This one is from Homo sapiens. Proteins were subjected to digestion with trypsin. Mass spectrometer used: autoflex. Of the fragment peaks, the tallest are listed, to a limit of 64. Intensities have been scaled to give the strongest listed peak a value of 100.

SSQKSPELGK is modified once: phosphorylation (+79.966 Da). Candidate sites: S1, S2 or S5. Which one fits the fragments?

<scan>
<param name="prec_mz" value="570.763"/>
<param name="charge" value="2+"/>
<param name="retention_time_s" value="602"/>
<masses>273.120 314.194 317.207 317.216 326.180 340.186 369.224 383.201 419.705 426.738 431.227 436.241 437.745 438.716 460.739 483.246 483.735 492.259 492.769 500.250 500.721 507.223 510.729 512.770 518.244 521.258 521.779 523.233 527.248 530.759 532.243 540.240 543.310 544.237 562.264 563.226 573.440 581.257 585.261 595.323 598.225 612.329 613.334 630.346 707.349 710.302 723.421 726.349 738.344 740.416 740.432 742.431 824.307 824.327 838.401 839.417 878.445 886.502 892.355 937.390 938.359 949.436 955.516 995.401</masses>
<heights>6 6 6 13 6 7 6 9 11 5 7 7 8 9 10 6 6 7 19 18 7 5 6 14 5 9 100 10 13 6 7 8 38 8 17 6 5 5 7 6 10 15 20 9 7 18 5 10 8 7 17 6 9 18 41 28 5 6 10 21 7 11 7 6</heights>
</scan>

Ion evidence (y7(2+) at 419.705, y6 at 710.302 and y7 at 838.401) fits S5, not S2. Ion(s) y9(2+) at 527.248, y6 at 710.302 and y7 at 838.401: match for S5, no match for S1. So it is S5: SSQKS(+79.97)PELGK.

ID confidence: 99%
Interpreted peaks:
* 521.779 = p-98(2+)
* 838.401 = y7
* 543.310 = y5
* 839.417 = b8-98
* 937.390 = b8
* 500.250 = b5-98
* 710.302 = y6
* 824.327 = b7
* 740.432 = y7-98
* 612.329 = y6-98
* 527.248 = y9(2+)
* 317.216 = y3
* 419.705 = y7(2+)
* 949.436 = y8-17
* 598.225 = b5
* 726.349 = b7-98
* 431.227 = b4
* 955.516 = y9-98
* 340.186 = int. PEL
* 483.735 = y8(2+)
* 518.244 = y9-18(2+)